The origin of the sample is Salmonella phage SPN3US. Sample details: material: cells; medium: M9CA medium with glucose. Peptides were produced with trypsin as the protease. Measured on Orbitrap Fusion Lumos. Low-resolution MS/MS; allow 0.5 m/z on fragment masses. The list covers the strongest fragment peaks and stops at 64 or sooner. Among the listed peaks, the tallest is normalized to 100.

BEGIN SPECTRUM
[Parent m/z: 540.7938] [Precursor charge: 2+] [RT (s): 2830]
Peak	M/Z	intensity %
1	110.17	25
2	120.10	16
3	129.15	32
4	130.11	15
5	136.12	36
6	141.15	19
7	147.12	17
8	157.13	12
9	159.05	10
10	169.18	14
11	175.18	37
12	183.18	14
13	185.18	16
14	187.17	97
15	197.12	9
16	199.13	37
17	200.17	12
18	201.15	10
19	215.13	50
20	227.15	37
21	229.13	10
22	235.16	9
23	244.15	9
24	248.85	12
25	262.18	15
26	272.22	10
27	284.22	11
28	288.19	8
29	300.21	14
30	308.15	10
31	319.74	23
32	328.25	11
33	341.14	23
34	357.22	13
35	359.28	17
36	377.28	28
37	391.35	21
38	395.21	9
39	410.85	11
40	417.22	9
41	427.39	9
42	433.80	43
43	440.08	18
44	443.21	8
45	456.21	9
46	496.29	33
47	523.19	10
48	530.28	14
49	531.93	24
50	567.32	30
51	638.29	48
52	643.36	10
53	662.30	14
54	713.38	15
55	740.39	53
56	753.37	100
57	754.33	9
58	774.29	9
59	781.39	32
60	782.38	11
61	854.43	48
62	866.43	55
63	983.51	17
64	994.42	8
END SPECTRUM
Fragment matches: 175.18 (y(1)) | 288.19 (y(2)) | 359.28 (y(3)) | 496.29 (y(4)) | 567.32 (y(5)) | 284.22 (y(5)²⁺) | 638.29 (y(6)) | 319.74 (y(6)²⁺) | 753.37 (y(7)) | 377.28 (y(7)²⁺) | 866.43 (y(8)) | 433.80 (y(8)²⁺) | 215.13 (b(2)) | 328.25 (b(3)) | 443.21 (b(4)) | 157.13 (y(1)-H2O) | 341.14 (y(3)-H2O) | 197.12 (b(2)-H2O) | 187.17 (a(2)) | 300.21 (a(3)) | 531.93 (prec-H2O²⁺) | 110.17 (H immonium) | 754.33 (y(7) M+1)
Peptide: DVIDAAHALR
Est. probability: 0.99
Formula: C46H77N15O15 | Calculated mass: 1079.5724 Da | Precursor mass error: +0.6 ppm | Share of listed intensity explained: 51% | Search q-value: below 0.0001